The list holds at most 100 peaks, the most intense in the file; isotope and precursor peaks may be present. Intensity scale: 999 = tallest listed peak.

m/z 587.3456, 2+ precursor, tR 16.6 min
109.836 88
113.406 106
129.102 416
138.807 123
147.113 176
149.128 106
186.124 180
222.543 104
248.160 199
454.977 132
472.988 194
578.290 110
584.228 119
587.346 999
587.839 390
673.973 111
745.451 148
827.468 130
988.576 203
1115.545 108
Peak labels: {"147.113": "y1", "248.160": "y2", "745.451": "y7", "988.576": "y9", "186.124": "b2", "827.468": "b8", "129.102": "y1-18", "587.346": "parent^2"}
Match: GKDKEVGIVTK (high, 99%)
Mass error: +0.1 ppm
Matched intensity: 59%
From protein: serine-type D-Ala-D-Ala carboxypeptidase (BATR1942_18660, A0ABM5M3G3)
Position in protein: 331-341
Species: Bacillus atrophaeus
Neutral mass: 1172.677 Da
Residues the ladder does not order: G1-K2, D3-K4, E5-I8

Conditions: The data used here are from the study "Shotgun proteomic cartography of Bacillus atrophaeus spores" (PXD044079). The material is from Bacillus atrophaeus ATCC 9372. Experimental condition: strain: ATCC 9372; material: spores; extract: SDS-PAGE single band, trypsin digest. The proteins underwent trypsin digestion. The instrument was Q Exactive HF.